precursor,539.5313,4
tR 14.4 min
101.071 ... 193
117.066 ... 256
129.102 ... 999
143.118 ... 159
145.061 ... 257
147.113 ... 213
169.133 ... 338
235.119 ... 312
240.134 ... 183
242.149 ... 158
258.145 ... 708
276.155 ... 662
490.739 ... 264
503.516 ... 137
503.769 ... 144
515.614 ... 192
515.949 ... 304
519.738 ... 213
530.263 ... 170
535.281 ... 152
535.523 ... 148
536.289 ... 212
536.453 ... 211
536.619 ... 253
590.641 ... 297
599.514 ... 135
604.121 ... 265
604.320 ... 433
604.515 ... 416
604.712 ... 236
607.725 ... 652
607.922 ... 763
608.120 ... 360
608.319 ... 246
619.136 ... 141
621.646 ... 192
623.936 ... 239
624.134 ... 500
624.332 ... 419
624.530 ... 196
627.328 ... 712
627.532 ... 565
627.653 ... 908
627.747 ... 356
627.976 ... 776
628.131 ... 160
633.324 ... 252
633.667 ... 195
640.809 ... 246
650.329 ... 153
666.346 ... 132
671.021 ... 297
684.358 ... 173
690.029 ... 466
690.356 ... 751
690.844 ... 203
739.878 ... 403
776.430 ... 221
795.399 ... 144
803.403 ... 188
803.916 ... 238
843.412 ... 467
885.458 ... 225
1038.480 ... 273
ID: SGLQYKVVNKGGEEKFDEK - 0.99
Chemical formula: C95H151N25O32
Error: +0.2 ppm
Intensity explained: 38%
Backbone bonds with an ion: 12 of 18
Protein match: Peptidyl-prolyl cis-trans isomerase (Amuc_1282, B2URM2)
Protein positions: 143-161
Organism: Akkermansia muciniphila
Residues whose order the peaks leave open: N9-K10, G11-E14, K15-D17
Peak annotations:
101.071 ... 193 imm(Q)
117.066 ... 256 a2
129.102 ... 999 y1-H2O
143.118 ... 159 ?
145.061 ... 257 b2
147.113 ... 213 y1
169.133 ... 338 ?
235.119 ... 312 ?
240.134 ... 183 b3-H2O
242.149 ... 158 ?
258.145 ... 708 b3
276.155 ... 662 y2
490.739 ... 264 ?
503.516 ... 137 y17^4+
503.769 ... 144 y17^4+ iso1
515.614 ... 192 ?
515.949 ... 304 ?
519.738 ... 213 y9^2+
530.263 ... 170 ?
535.281 ... 152 ?
535.523 ... 148 ?
536.289 ... 212 y14^3+
536.453 ... 211 ?
536.619 ... 253 y14^3+ iso1
590.641 ... 297 y15^3+
599.514 ... 135 ?
604.121 ... 265 ?
604.320 ... 433 ?
604.515 ... 416 ?
604.712 ... 236 ?
607.725 ... 652 ?
607.922 ... 763 ?
608.120 ... 360 ?
608.319 ... 246 ?
619.136 ... 141 ?
621.646 ... 192 ?
623.936 ... 239 ?
624.134 ... 500 ?
624.332 ... 419 ?
624.530 ... 196 ?
627.328 ... 712 b17^3+
627.532 ... 565 ?
627.653 ... 908 ?
627.747 ... 356 ?
627.976 ... 776 ?
628.131 ... 160 ?
633.324 ... 252 y16^3+
633.667 ... 195 ?
640.809 ... 246 y11^2+
650.329 ... 153 ?
666.346 ... 132 y5
671.021 ... 297 y17^3+
684.358 ... 173 ?
690.029 ... 466 y18^3+
690.356 ... 751 ?
690.844 ... 203 ?
739.878 ... 403 y13^2+
776.430 ... 221 b7
795.399 ... 144 ?
803.403 ... 188 ?
803.916 ... 238 ?
843.412 ... 467 ?
885.458 ... 225 y15^2+
1038.480 ... 273 y9

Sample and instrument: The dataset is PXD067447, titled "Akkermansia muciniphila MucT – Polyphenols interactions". Organism(s): Akkermansia muciniphila ATCC BAA-835. Sample details: strain: MucT (ATCC BAA-835); material: cells; medium: basal medium; treatment: vehicle control; time: 12 h. The digest was prepared with trypsin. Setup: Orbitrap Exploris 480, HCD.